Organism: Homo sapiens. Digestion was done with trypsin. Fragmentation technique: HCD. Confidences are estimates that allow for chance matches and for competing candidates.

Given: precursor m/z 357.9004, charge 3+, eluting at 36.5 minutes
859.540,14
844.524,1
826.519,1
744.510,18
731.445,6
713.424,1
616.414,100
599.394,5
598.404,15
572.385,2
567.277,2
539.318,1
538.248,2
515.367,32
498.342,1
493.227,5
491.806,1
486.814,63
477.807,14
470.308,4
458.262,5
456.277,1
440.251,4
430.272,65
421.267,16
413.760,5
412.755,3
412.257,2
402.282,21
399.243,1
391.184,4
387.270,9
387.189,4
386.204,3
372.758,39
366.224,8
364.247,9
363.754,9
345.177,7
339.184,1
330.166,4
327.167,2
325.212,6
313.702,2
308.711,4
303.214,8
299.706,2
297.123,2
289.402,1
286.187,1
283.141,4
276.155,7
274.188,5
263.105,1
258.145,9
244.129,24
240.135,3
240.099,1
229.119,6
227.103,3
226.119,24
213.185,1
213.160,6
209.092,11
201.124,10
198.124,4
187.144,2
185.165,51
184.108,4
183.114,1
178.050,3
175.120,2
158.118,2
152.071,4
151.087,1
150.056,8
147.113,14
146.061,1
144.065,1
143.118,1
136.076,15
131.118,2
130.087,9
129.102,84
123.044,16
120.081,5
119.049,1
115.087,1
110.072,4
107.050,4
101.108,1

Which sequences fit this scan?
  VIDKTLVRK (99%)

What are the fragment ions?
616.414 → y5
129.102 → y1-H2O
430.272 → y7²⁺
486.814 → y8²⁺
185.165 → a2
372.758 → y6²⁺
515.367 → y4
244.129 → int(DK)
402.282 → y3
744.510 → y6
421.267 → y7-H2O²⁺
598.404 → y5-H2O
477.807 → y8-H2O²⁺
859.540 → y7
147.113 → y1
201.124 → int(ID-CO)
130.087 → y1-NH3
364.247 → y6-NH3²⁺
363.754 → y6-H2O²⁺
303.214 → y2
345.177 → int(DKT)
213.160 → b2
229.119 → int(ID)
599.394 → y5-NH3
458.262 → int(IDKT)
470.308 → int(TLVR)
308.711 → y5²⁺
327.167 → int(DKT-H2O)
299.706 → y5-H2O²⁺
286.187 → y2-NH3
101.108 → Imm-K
498.342 → y4-NH3
539.318 → b5-H2O

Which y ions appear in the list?
y1, y2, y3, y4, y5, y6, y7 and y8.

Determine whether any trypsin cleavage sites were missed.
2 in total, after K4 and R8.

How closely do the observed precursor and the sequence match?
-1.7 ppm, based on a calculated m/z of 357.9010.